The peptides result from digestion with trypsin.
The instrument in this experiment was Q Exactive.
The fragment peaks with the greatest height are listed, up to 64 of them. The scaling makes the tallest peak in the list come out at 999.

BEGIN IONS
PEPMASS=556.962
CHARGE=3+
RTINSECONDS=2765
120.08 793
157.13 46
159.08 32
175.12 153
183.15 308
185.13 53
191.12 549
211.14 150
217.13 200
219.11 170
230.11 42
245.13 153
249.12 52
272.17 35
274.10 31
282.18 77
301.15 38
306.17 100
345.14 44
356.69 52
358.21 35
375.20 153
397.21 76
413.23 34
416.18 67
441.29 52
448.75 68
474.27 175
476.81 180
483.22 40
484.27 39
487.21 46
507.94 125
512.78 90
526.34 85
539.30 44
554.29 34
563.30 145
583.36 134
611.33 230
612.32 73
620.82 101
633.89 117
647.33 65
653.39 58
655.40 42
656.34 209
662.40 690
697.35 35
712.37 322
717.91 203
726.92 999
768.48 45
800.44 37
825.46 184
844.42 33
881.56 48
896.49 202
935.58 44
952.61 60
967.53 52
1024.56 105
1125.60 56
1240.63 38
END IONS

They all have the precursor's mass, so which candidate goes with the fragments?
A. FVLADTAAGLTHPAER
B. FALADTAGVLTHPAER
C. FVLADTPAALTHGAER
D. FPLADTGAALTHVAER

Best fit: D
Count the b and y ions that match: 3 for A, 3 for B, 3 for C and 23 for D.

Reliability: 99%
Ions assigned: 120.08 = Imm-F; 157.13 = internal-LA-CO; 159.08 = internal-TG; 175.12 = y1; 183.15 = internal-PL-CO; 185.13 = internal-LA; 211.14 = internal-PL; 217.13 = a2; 230.11 = internal-TGA; 245.13 = b2; 274.10 = internal-DTG; 282.18 = internal-PLA; 301.15 = internal-TGAA; 306.17 = y5 2+; 345.14 = internal-ADTG; 356.69 = y6 2+; 358.21 = b3; 375.20 = y3; 397.21 = internal-PLAD; 413.23 = y7 2+; 448.75 = y8 2+; 474.27 = y4; 484.27 = y9 2+; 507.94 = y15 3+; 512.78 = y10 2+; 563.30 = y11 2+; 611.33 = y5; 620.82 = y12 2+; 647.33 = y13-H2O 2+; 656.34 = y13 2+; 712.37 = y6; 825.46 = y7; 844.42 = b9; 896.49 = y8; 967.53 = y9; 1024.56 = y10; 1125.60 = y11; 1240.63 = y12